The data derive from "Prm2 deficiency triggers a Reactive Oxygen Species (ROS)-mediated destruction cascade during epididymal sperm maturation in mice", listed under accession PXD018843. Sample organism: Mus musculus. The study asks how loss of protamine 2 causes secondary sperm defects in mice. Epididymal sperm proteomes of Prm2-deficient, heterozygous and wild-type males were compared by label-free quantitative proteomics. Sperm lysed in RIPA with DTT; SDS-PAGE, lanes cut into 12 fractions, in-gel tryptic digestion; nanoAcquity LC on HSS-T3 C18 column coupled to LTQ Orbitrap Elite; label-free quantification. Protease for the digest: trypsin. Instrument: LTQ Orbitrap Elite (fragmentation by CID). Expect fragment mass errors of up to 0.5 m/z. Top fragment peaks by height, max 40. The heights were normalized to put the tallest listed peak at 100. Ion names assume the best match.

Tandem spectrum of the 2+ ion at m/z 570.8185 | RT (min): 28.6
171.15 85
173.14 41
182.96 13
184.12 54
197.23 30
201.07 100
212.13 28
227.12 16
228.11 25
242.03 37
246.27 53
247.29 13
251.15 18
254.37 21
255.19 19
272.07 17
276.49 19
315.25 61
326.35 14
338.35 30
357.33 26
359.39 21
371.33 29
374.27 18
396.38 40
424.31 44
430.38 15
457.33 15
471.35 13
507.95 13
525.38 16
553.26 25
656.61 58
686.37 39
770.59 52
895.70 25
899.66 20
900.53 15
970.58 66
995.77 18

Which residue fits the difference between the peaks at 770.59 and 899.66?
They sit 129.07 apart, and that matches glutamate (E) (residue mass 129.04).

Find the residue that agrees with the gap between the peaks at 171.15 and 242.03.
The gap equals 70.88 and corresponds to alanine (A), which has a residue mass of 71.04.

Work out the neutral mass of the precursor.
The value is 1139.622 Da, the product of (m/z − 1.00728) and 2.

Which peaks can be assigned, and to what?
  171.15 b2
  242.03 b3
  246.27 y2
  359.39 y3
  371.33 b4
  430.38 y4
  457.33 a5
  656.61 y6
  770.59 y7
  895.70 b9
  899.66 y8
  970.58 y9

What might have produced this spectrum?
* VAAENPEAIVK [firm, 99%]